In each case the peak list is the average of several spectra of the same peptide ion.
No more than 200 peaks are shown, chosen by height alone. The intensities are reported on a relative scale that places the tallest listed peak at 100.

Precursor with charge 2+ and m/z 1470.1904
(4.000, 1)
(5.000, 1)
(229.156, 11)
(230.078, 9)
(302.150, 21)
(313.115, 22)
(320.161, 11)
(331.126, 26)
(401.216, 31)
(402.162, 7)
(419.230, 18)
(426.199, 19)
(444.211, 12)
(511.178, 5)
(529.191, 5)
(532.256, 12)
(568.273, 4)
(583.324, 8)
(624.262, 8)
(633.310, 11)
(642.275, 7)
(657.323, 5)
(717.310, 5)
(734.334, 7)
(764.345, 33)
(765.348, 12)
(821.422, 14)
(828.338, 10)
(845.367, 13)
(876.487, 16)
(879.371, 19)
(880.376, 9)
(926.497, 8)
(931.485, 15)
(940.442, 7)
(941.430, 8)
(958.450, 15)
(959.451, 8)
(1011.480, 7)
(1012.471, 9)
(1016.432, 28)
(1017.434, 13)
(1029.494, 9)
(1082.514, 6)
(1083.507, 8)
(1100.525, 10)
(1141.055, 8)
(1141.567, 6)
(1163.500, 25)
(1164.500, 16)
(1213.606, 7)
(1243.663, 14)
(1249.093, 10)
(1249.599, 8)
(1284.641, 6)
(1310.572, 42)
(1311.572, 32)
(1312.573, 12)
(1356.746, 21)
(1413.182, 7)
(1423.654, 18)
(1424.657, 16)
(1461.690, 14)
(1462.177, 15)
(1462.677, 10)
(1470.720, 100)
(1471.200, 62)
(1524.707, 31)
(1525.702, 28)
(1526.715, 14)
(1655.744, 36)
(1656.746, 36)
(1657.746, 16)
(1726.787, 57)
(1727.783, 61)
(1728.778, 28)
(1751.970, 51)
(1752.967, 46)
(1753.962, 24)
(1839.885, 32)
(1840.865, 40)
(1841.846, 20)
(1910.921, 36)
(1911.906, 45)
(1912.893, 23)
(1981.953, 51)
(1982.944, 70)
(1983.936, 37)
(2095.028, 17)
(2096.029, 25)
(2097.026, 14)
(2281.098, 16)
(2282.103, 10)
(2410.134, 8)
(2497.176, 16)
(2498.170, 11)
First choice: DNTISEGQIAALAMTIFFHDMTMPER
Confidence: 99%
Molecular formula: C127H199N33O41S3
Intensity explained: 70%
Backbone bonds with an ion: 20 of 25
Taxon: Escherichia coli
Residues the ladder does not order: D1-N2, S5-G7, P24-R26
What each peak is:
230.078  b2
313.115  b3-H2O
331.126  b3
401.216  y3
402.162  int(SEGQ)
426.199  b4-H2O
444.211  b4
532.256  y4
633.310  y5
642.275  b6-H2O
717.310  b7
764.345  y6
765.348  y6 13C
828.338  b8-NH3
845.367  b8
879.371  y7
880.376  y7 13C
940.442  b9-H2O
941.430  b9-NH3
958.450  b9
959.451  b9 13C
1011.480  b10-H2O
1012.471  b10-NH3
1016.432  y8
1017.434  y8 13C
1029.494  b10
1082.514  b11-H2O
1083.507  b11-NH3
1100.525  b11
1163.500  y9
1164.500  y9 13C
1213.606  b12
1284.641  b13
1310.572  y10
1311.572  y10 13C
1312.573  y10 13C2
1423.654  y11
1424.657  y11 13C
1461.690  precursor-NH3^2
1462.177  precursor-NH3^2 13C
1462.677  precursor-NH3^2 13C2
1524.707  y12
1525.702  y12 13C
1526.715  y12 13C2
1655.744  y13
1656.746  y13 13C
1657.746  y13 13C2
1726.787  y14
1727.783  y14 13C
1728.778  y14 13C2
1839.885  y15
1840.865  y15 13C
1841.846  y15 13C2
1910.921  y16
1911.906  y16 13C
1912.893  y16 13C2
1981.953  y17
1982.944  y17 13C
1983.936  y17 13C2
2095.028  y18
2096.029  y18 13C
2097.026  y18 13C2

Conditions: The sample derives from Escherichia coli. Note that fragmentation was by HCD.